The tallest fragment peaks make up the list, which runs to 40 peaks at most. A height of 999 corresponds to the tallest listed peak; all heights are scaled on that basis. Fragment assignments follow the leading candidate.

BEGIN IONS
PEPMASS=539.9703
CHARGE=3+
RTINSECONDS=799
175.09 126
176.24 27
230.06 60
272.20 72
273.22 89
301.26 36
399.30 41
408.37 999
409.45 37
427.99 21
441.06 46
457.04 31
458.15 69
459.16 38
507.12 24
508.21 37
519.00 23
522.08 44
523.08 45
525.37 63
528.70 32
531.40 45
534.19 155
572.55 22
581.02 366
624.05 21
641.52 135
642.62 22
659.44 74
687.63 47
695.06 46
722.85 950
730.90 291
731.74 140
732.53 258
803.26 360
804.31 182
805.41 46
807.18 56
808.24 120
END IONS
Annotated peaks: y1 +R 175.09 | y4 +PAD 458.15 | y5(2+) +K[TMT6plex] 408.37 | y9(2+) 624.05 | y10(2+) +A 659.44 | b1 +[TMT6plex]-A 301.26 | b6 803.26 | b7(2+) +K[TMT6plex] 581.02 | b10(2+) +PAD 722.85 | a1 273.22 | precursor-H2O(3+) 534.19 | b6 13C 804.31
Call: [TMT6plex]-AASQTDK[TMT6plex]PADR (good, 95%)
PTMs: a TMT 6/10/11-plex tag on the N-terminus and a TMT 6/10/11-plex tag on K7
Calculated mass: 1616.8888 Da
Precursor error: +0.2 ppm
Explained intensity: 65%
Bonds covered: 5 of 10
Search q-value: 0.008
Protein match: Ena/VASP-like protein (Evl, P70429)
Order not shown by the fragments: S3-D6, P8-D10

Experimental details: The study's record names Homo sapiens and Mus musculus. Sample details: material: hippocampus; tmt channels: Ubqln2 knockout and wild type littermates mixed; method: TMT10-plex SPS-MS3, Orbitrap Fusion; fraction: 11. Proteins were proteolysed with trypsin. Peptide fragmentation: CID. The fragment scans are low resolution (about ±0.5 m/z).